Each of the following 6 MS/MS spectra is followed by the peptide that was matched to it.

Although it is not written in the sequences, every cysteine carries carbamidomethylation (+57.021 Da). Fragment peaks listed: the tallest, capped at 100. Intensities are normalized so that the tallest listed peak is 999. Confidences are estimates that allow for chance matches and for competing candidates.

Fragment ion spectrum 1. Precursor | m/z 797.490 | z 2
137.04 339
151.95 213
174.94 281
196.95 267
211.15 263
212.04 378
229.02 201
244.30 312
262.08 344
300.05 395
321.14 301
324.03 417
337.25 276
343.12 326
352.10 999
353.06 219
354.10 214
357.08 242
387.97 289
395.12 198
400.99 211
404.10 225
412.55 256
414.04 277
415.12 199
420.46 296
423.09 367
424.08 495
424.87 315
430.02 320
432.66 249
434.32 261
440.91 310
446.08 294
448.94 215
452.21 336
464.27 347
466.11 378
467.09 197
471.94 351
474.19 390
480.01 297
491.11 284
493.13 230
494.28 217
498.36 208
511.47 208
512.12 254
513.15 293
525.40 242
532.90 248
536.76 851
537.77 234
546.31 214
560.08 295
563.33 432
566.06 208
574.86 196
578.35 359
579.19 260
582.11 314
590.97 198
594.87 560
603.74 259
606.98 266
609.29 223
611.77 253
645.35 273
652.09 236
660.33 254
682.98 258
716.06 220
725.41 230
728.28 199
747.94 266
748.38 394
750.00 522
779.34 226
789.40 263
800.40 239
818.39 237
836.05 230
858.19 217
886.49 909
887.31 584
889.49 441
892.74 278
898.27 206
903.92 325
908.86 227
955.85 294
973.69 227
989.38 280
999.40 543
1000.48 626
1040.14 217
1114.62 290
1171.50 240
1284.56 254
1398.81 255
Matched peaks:
- y1, 174.94
- y5, 563.33
- y7, 789.40
- y8, 886.49
- y9, 999.40
- y10, 1114.62
- y11, 1171.50
- y12, 1284.56
- y14^2, 747.94
- b2, 196.95
- b4, 423.09
- b5, 480.01
- a4 or y7^2, 395.12
- y8 iso1, 887.31
Proposed sequence: VPLLGDLPIIGALFR
Reliability: fairly confident
Neutral mass: 1592.965 Da

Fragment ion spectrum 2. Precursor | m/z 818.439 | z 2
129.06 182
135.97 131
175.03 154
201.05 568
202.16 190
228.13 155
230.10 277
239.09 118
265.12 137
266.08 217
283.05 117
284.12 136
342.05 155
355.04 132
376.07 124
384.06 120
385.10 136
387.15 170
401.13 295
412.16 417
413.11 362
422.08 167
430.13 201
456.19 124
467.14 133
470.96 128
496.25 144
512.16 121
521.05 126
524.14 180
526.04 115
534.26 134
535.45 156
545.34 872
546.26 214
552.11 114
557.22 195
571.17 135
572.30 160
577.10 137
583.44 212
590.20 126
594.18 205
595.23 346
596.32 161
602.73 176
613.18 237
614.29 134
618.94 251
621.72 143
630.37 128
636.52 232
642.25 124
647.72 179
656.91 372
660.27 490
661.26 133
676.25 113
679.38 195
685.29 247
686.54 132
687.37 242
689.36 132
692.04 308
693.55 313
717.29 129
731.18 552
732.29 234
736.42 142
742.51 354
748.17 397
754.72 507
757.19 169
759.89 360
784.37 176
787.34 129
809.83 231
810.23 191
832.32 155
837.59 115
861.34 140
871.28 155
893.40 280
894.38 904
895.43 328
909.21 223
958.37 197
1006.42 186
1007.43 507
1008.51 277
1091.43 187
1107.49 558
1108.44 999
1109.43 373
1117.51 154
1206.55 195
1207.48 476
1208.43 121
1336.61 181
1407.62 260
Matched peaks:
- y1, 175.03
- y3, 387.15
- y5, 545.34
- y8, 893.40
- y9, 1006.42
- y10, 1107.49
- y11, 1206.55
- y14^2, 754.72
- b2, 230.10
- b4, 430.13
- b6, 630.37
- b10, 1091.43
- b3-H2O, 283.05
- b3-NH3, 284.12
- b4-H2O, 412.16
- b5-NH3, 512.16
- b6-NH3, 613.18
- immonium Y, 135.97
- y5 iso1, 546.26
Proposed sequence: QTAEVTIYANGTVIR
Reliability: confident
Neutral mass: 1634.863 Da

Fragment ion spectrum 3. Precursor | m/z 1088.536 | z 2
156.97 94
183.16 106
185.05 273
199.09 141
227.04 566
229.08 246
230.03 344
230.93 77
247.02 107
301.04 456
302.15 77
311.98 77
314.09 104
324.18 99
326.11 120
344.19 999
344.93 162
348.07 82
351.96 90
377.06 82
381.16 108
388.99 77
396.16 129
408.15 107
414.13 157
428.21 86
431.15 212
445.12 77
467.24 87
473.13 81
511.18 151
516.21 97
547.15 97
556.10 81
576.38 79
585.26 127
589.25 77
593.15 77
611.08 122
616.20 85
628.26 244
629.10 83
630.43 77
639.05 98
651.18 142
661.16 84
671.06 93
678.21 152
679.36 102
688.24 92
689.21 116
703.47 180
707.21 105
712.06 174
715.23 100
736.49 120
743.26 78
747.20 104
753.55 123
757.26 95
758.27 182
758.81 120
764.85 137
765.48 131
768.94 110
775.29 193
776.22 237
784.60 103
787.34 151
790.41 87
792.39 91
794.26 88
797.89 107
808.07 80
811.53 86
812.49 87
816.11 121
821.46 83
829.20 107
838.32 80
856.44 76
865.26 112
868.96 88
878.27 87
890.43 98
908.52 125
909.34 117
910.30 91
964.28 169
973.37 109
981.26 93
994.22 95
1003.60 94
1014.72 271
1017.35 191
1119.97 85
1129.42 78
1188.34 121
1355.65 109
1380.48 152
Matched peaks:
- y2, 247.02
- y3, 344.19
- y4, 431.15
- b2, 230.03
- b3, 301.04
- b4, 414.13
- b5, 511.18
- b8, 812.49
- y2-H2O, 229.08
- y3-H2O, 326.11
- b4-H2O, 396.16
Proposed sequence: TQALPITSNDFIESDISPEV
Reliability: fairly confident
Neutral mass: 2175.057 Da

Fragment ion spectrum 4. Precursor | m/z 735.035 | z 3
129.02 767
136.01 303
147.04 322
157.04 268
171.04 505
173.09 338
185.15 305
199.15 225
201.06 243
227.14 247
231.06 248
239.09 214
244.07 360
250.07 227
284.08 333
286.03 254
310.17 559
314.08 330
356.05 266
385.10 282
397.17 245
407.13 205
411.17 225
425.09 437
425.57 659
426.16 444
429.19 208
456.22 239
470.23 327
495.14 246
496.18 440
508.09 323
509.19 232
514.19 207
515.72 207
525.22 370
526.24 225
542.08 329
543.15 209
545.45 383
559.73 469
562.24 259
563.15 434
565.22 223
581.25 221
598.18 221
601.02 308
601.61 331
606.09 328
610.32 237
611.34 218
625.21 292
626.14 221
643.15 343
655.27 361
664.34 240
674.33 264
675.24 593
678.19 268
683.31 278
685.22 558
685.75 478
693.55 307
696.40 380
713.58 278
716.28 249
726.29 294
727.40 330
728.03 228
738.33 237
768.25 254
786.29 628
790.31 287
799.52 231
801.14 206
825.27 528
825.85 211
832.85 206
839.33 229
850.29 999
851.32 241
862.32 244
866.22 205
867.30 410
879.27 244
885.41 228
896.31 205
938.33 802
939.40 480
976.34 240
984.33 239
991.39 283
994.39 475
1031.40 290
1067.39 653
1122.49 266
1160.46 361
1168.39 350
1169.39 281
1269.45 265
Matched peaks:
- y1, 147.04
- y4, 495.14
- y7, 850.29
- y7^2, 425.57
- y9, 994.39
- b2, 171.04
- b3, 284.08
- b4, 397.17
- b7, 696.40
- b8, 825.27
- b9, 938.33
- b15^2, 726.29
- b16^2, 790.31
- y1-H2O, 129.02
- y9-H2O, 976.34
- y7 iso1, 851.32
- b9 iso1, 939.40
Proposed sequence: VAIINQGEIVATGSPEEM[+15.9949]SNK
Reliability: confident
Neutral mass: 2202.083 Da

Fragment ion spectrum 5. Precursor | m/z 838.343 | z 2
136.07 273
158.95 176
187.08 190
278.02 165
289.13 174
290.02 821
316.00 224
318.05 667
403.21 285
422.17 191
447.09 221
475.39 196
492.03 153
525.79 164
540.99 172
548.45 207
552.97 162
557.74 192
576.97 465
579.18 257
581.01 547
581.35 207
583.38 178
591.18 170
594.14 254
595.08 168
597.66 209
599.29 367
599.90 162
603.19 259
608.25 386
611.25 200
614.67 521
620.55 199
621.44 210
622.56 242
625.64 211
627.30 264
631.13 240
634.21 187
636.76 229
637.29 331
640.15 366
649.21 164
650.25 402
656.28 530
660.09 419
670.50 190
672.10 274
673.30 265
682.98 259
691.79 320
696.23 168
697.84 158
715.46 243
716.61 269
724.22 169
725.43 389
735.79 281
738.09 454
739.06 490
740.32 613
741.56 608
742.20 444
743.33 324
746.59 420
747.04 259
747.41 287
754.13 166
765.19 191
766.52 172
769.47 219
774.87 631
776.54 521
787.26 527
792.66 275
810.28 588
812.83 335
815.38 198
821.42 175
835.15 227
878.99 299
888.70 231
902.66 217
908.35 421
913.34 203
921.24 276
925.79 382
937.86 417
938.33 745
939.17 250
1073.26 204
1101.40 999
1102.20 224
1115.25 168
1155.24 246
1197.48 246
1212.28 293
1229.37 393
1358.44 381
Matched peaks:
- y2, 289.13
- y4, 581.35
- y5, 696.23
- y6, 810.28
- y7, 938.33
- y8, 1101.40
- y9, 1229.37
- y10, 1358.44
- b2, 318.05
- b3, 447.09
- b5, 738.09
- a2, 290.02
- immonium Y, 136.07
- immonium W, 158.95
- y7 iso1, 939.17
- y8 iso1, 1102.20
Proposed sequence: MWEQYQNDYENR
Reliability: confident
Neutral mass: 1674.671 Da

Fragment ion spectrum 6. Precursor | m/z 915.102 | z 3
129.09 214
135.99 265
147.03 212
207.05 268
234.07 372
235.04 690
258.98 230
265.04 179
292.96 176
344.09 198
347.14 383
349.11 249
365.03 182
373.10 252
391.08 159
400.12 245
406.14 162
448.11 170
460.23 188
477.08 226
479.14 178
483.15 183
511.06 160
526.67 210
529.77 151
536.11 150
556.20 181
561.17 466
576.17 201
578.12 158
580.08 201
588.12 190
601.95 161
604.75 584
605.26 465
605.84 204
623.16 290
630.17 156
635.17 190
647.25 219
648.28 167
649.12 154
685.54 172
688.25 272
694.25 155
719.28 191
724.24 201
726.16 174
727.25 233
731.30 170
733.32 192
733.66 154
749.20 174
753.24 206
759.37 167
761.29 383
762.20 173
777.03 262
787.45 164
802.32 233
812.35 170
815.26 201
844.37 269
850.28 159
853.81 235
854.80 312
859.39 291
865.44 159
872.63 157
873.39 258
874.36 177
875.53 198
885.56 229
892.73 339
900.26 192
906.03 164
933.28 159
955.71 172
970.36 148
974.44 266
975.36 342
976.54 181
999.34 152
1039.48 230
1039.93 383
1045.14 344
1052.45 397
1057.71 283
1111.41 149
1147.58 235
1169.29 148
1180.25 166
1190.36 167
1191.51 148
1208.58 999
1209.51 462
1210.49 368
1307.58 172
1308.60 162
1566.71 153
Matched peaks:
- y1, 147.03
- y2, 234.07
- y3, 347.14
- y4, 460.23
- y5, 561.17
- y7, 761.29
- y9, 974.44
- y10, 1111.41
- y10^2, 556.20
- y11, 1208.58
- y11^2, 604.75
- y18^2, 1039.48
- b4, 391.08
- b15^2, 885.56
- b4-H2O, 373.10
- b13-H2O^2, 759.37
- b16-H2O^2, 933.28
- a2 or y1-H2O, 129.09
- y13^2 or b12^2, 719.28
- y12 or b11, 1307.58
- immonium Y, 135.99
- y7 iso1, 762.20
- y11 iso1, 1209.51
Proposed sequence: GVFSM[+15.9949]EFSNYEEVPHNVAETIISK
Reliability: confident
Neutral mass: 2742.284 Da

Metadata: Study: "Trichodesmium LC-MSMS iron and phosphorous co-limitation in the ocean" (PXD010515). The sample analysed here came from Trichodesmium erythraeum IMS101. Trichodesmium erythraeum IMS101 was grown under replete, iron-limited, phosphorus-limited and Fe/P co-limited conditions. Cell lines had been selected under 380 or 750 ppm CO2 for about 7 years. The study compares label-free proteomes across nutrient and CO2 treatments with three biological replicates each. Recorded for this sample: strain: IMS101. Enzyme used for proteolysis: trypsin. Analysis was carried out on Orbitrap Fusion. Fragment masses are of low resolution, good to about 0.5 m/z.